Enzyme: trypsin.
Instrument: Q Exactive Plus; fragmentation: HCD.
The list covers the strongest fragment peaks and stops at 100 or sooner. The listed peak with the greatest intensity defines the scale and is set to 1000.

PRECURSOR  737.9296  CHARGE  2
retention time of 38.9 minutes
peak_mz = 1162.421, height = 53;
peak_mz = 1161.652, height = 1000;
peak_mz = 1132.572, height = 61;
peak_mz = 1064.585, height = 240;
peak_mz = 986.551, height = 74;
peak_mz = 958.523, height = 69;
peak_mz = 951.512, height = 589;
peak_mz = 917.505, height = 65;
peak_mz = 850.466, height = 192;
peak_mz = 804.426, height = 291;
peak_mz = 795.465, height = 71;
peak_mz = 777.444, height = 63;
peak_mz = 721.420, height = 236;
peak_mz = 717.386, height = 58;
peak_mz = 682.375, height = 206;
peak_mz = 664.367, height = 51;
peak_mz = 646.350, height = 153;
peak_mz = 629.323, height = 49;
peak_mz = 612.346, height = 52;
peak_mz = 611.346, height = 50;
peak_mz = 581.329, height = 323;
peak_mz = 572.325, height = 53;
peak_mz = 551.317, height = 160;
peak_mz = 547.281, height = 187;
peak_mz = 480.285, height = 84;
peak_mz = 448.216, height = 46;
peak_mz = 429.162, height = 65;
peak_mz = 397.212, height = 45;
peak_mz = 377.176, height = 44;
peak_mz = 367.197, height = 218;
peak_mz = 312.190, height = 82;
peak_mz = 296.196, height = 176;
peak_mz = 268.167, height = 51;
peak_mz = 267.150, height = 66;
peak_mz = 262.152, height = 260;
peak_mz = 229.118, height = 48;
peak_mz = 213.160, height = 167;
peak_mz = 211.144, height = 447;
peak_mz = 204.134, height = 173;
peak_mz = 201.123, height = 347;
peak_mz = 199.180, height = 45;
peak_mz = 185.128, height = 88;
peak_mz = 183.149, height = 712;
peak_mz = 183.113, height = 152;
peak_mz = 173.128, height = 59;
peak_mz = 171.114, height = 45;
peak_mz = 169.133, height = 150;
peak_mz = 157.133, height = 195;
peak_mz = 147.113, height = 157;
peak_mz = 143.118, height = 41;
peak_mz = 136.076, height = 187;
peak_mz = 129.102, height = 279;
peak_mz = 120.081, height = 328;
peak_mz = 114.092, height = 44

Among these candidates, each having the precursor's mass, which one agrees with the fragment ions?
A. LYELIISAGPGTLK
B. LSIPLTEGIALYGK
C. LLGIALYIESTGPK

LSIPLTEGIALYGK, candidate B. The number of matched b and y ions is 1 for A, 11 for B and 1 for C.

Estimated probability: 0.99
Peak labels: 147.113 = y1 | 204.134 = y2 | 367.197 = y3 | 480.285 = y4 | 551.317 = y5 | 721.420 = y7 | 850.466 = y8 | 951.512 = y9 | 1161.652 = y11 | 581.329 = y11(2+) | 201.123 = b2 | 129.102 = y1-H2O | 572.325 = y11-H2O(2+) | 183.113 = b2-H2O | 296.196 = b3-H2O | 173.128 = a2 | 143.118 = internal-GI-CO | 157.133 = internal-IA-CO | 171.114 = internal-GI | 183.149 = internal-IP-CO | 185.128 = internal-IA | 211.144 = internal-IP | 312.190 = internal-PLT | 136.076 = Imm-Y